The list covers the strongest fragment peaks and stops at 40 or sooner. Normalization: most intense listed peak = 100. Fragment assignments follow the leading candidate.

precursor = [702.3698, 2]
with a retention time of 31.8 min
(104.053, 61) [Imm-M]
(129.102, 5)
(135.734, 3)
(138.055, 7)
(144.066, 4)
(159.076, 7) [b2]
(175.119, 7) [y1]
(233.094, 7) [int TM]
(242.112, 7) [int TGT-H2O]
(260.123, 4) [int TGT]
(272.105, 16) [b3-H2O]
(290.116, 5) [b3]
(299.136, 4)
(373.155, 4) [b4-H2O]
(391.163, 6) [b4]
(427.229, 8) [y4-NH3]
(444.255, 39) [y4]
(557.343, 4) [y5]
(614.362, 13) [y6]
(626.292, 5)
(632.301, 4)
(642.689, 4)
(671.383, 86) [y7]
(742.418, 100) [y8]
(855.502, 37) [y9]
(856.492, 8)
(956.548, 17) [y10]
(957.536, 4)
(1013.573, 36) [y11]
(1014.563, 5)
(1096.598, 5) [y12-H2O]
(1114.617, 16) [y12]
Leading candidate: GTMTGTLAGGLPATR 99%
PTMs: none
Calculated monoisotopic mass: 1402.7238 Da
Precursor error: +0.9 ppm
Share of listed intensity explained: 90%
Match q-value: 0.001
Source protein: Phospholipase B-like (PCOR1329_LOCUS1355, A0ABN9PES5)
Order taken from the database: G1-T2, P12-T14

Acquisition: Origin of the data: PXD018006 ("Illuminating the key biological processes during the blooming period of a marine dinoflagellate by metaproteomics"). Material from Prorocentrum donghaiense was analysed. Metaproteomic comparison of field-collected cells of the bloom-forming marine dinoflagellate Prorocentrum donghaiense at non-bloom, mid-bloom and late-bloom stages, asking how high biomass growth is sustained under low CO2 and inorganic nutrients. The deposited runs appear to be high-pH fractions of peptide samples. Conditions of this sample: material: cells (field phytoplankton); setting: coastal sea, dinoflagellate bloom area; extract: tryptic peptides, high-pH reversed-phase fraction. Cleaved with trypsin. The measurements used Q Exactive HF as the mass spectrometer and HCD for fragmentation.